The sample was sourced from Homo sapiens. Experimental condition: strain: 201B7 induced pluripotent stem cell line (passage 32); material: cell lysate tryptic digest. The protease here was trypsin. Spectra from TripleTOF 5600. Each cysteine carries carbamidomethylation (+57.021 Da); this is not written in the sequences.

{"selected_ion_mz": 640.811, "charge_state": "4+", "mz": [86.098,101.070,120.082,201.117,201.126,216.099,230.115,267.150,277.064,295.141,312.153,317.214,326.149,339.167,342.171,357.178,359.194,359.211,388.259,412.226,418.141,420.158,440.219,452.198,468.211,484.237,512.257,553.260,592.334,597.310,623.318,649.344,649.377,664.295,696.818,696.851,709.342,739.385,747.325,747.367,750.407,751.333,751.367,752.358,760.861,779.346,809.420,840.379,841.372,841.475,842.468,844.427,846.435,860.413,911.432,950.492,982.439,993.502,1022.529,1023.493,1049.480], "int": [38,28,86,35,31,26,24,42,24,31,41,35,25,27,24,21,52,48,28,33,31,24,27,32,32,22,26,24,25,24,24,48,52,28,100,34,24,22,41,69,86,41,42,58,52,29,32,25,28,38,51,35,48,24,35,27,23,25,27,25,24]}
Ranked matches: {"EVQTVSEHIQNCLGSQTGGFAGIK": "90%"}
Formula: C108H174N32O38S
Calculated monoisotopic mass: 2559.2388 Da
Bonds covered: 8 of 23
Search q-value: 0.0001
Protein's organism: Homo sapiens
Observed mass: 2559.215 Da
Fragment matches: 86.098 [imm L/I], 101.070 [imm Q], 120.082 [imm F], 201.126 [a2], 216.099 [int. TGG], 317.214 [y3], 339.167 [b3-H2O], 357.178 [b3], 388.259 [y4], 440.219 [b4-H2O], 512.257 [b9++], 592.334 [y6], 649.377 [y7], 750.407 [y8], 760.861 [b13-H2O++], 1022.529 [y11], 1023.493 [b9]